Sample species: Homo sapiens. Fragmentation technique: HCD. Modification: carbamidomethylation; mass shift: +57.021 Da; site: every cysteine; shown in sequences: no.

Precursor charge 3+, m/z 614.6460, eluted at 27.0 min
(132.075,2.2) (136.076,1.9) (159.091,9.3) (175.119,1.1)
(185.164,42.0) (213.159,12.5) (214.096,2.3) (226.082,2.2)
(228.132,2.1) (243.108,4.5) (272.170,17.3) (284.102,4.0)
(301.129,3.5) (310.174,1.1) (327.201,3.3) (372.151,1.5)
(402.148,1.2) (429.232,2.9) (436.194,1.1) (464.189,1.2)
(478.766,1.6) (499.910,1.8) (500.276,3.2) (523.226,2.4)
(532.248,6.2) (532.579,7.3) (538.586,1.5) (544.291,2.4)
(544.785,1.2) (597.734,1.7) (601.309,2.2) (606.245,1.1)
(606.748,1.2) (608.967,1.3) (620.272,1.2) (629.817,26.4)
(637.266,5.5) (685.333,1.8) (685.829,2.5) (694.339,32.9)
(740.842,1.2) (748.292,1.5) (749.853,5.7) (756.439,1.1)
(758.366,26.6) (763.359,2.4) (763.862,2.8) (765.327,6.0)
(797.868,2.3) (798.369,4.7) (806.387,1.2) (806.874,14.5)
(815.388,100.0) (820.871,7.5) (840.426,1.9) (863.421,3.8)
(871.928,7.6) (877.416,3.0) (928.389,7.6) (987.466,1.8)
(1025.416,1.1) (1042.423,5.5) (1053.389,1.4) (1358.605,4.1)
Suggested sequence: VINQEGNMVTARQEPR - confident, 99%
PTMs: none
Error: -2.8 ppm
Explained intensity: 73%
Bond coverage: 11 of 15
Organism: Homo sapiens
Measured neutral mass: 1840.916 Da
Order taken from the database: T10-E14
Peak labels:
m/z 815.388: y14++
m/z 185.164: a2
m/z 694.339: y12++
m/z 758.366: y13++
m/z 629.817: y11++
m/z 272.170: y2
m/z 806.874: y14-NH3++
m/z 213.159: b2
m/z 871.928: y15++
m/z 749.853: y13-NH3++
m/z 243.108: int NQ
m/z 863.421: y15-NH3++
m/z 327.201: b3
m/z 429.232: y7++
m/z 685.829: y12-NH3++
m/z 544.291: y9++
m/z 601.309: y10++
m/z 228.132: int IN
m/z 840.426: y7-NH3
m/z 685.333: y12-H2O++
m/z 478.766: y8++
m/z 372.151: int NQE
m/z 608.967: prec-NH3+++
m/z 806.387: y14-H2O++
m/z 175.119: y1
m/z 310.174: b3-NH3